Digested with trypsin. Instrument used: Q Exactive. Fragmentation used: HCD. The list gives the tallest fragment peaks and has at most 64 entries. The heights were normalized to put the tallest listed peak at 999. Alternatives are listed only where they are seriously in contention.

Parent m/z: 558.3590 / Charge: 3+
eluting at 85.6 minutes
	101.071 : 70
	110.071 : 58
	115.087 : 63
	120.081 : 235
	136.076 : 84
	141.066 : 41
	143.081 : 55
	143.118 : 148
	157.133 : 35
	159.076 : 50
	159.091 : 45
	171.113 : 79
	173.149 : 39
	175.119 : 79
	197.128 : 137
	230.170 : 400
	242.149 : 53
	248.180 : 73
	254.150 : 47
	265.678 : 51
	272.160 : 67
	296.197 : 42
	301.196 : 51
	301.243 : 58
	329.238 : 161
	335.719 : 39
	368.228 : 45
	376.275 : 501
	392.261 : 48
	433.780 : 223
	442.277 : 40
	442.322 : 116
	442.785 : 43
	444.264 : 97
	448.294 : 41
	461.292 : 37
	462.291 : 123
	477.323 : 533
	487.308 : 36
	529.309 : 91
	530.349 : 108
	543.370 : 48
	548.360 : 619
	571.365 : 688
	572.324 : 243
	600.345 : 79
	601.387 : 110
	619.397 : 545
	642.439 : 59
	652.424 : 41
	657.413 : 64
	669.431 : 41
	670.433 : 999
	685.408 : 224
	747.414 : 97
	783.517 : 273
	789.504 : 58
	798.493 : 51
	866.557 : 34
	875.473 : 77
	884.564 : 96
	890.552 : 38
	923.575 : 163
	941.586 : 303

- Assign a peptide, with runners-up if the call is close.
  (tmt)-VLEVITGIAATK(tmt) - almost certain

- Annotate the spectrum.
  376.28 = y_1, 477.32 = y_2, 548.36 = y_3, 619.40 = y_4, 789.50 = y_6, 890.55 = y_7, 329.24 = b_1, 442.32 = b_2, 571.37 = b_3, 670.43 = b_4, 783.52 = b_5, 884.56 = b_6, 941.59 = b_7, 530.35 = y_3-H2O, 265.68 = y_3-H2O²⁺, 601.39 = y_4-H2O, 301.20 = y_4-H2O²⁺, 652.42 = b_4-H2O, 866.56 = b_6-H2O, 923.58 = b_7-H2O, 301.24 = a_1, 543.37 = a_3, 642.44 = a_4, 115.09 = internal-AA-CO, 141.07 = internal-TG-H2O, 143.08 = internal-AA, 143.12 = internal-GI-CO, 159.08 = internal-TG, 171.11 = internal-GI, 242.15 = internal-GIA, 254.15 = internal-ITG-H2O, 272.16 = internal-ITG, 230.17 = intact tag
Probably mixed in: (tmt)-VDQLIQFASGPLR (3+), giving 175.12 = y_1, 442.28 = y_4, 444.26 = b_2, 529.31 = y_5, 572.32 = b_3, 600.35 = y_6, 685.41 = b_4, 747.41 = y_7, 798.49 = b_5, 875.47 = y_8